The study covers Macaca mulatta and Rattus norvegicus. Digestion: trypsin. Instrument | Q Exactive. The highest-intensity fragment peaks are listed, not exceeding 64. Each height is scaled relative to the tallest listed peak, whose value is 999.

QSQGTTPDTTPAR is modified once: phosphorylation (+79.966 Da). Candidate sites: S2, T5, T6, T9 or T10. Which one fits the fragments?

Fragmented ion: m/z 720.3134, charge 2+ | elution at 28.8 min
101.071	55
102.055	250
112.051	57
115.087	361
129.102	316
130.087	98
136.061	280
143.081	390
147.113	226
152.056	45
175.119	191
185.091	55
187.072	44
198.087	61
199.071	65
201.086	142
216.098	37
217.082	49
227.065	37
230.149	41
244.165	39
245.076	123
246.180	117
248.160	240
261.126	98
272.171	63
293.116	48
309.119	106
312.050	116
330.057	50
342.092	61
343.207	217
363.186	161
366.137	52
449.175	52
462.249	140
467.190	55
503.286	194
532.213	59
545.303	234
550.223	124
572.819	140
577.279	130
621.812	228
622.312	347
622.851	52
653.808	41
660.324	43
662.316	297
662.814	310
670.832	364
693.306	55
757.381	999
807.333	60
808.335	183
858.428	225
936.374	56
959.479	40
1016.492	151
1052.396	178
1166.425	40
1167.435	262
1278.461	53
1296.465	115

The site turns out to be S2: QS[Phospho]QGTTPDTTPAR. The ions y9 at 959.479 and y10 at 1016.492 fit S2 and not T5. The ion evidence from y8 at 858.428, y9 at 959.479 and y10 at 1016.492 matches a modified S2 and not a modification on T6. y5 at 545.303, y7 at 757.381 and y8 at 858.428 can be explained by S2 but not by T9.

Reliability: fairly confident, 95%
Next best: QSQGT[Phospho]TPDTTPAR | doubtful, 5%
Peak assignments, assuming the first: {"757.38": "y7", "545.30": "y5", "858.43": "y8", "343.21": "y3", "175.12": "y1", "1016.49": "y10", "198.09": "b2-H3PO4", "101.07": "a1", "660.32": "y6", "959.48": "y9"}
Probably co-isolated: AAEDDEDDDVDTK [z=2] - b2 143.08, y1 147.11, y2 248.16, y3 363.19, y5 577.28, y7 807.33, y8 936.37, y10 1166.43